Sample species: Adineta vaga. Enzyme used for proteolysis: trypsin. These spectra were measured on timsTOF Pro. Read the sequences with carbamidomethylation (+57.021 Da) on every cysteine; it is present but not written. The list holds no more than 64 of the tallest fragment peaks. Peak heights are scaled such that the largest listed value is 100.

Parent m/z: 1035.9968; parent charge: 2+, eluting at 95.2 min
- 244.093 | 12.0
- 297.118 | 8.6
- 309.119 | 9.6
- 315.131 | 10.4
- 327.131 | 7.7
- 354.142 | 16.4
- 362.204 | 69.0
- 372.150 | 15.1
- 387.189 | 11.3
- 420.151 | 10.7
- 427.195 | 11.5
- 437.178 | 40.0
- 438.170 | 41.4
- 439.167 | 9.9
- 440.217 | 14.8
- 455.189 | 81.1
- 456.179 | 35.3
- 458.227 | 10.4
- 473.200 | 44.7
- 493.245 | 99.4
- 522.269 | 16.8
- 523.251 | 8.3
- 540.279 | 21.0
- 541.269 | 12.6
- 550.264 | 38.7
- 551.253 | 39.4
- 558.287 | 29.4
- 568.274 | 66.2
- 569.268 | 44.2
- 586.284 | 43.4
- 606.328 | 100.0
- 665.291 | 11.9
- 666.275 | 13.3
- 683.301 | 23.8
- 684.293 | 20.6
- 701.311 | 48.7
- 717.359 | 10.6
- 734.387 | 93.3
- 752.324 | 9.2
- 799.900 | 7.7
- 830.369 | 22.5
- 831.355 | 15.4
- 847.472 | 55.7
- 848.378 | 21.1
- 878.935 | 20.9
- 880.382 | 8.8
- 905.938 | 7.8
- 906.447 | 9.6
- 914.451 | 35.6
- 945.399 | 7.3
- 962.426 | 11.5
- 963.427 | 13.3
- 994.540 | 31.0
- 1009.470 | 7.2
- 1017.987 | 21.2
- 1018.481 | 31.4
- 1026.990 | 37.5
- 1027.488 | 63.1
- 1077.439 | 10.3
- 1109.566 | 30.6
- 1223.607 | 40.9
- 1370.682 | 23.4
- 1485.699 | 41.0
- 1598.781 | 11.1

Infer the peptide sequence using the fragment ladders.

In neutral form, the 2+ precursor at m/z 1035.9968 has a mass of 2069.979 Da.

Series: y; read from: C-terminus; start: water plus a proton (19.018):
y 362.204: +343.186 = an unread stretch
y 493.245: +131.041 = M
y 606.328: +113.083 = L/I
y 734.387: +128.059 = Q
y 847.472: +113.085 = L/I
y 994.540: +147.068 = F
y 1109.566: +115.026 = D
y 1223.607: +114.041 = N
y 1370.682: +147.075 = F
y 1485.699: +115.017 = D
y 1598.781: +113.082 = L/I
Step from the final y ion to the whole peptide (MH+): 472.21 = an unread stretch

With a proton (1.007) as the starting point, the b ladder from the N-terminus reads:
b2 244.093: +243.086 = possibly D + Q, or E + N, or G + W (order not shown)
b3 315.131: +71.038 = A
b4 372.150: +57.019 = G
b5 473.200: +101.050 = T
b6 586.284: +113.084 = L/I
b7 701.311: +115.027 = D
b8 848.378: +147.067 = F
b9 962.426: +114.048 = N
b10 1077.439: +115.013 = D

Result: [243.086]AGTLDFNDFLQLM[343.186], incomplete where a mass is shown. Leu and Ile weigh the same, so both are written L.

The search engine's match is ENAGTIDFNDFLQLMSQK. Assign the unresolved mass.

243.086 Da is EN, whose residues add up to 243.086.
343.186 Da is SQK, whose residues add up to 343.186.
The whole peptide comes to 2069.973 Da, against 2069.979 measured.

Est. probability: 99%
Identified fragments:
606.328 → y5
493.245 → y4
734.387 → y6
455.189 → b5-H2O
362.204 → y3
568.274 → b6-H2O
1027.488 → prec-NH3²⁺
847.472 → y7
701.311 → b7
473.200 → b5
586.284 → b6
1485.699 → y12
1223.607 → y10
1026.990 → prec-H2O²⁺
914.451 → y16²⁺
456.179 → b5-NH3
994.540 → y8
1109.566 → y9
558.287 → a6
683.301 → b7-H2O
1370.682 → y11
830.369 → b8-H2O
848.378 → b8
878.935 → y15²⁺
354.142 → b4-H2O
831.355 → b8-NH3
372.150 → b4
963.427 → b9 13C
244.093 → b2
962.426 → b9
387.189 → GTID internal
1598.781 → y13
717.359 → y6-NH3
315.131 → b3
1077.439 → b10
906.447 → y16-NH3²⁺ 13C
297.118 → b3-H2O
905.938 → y16-NH3²⁺
799.900 → y13²⁺
945.399 → b9-NH3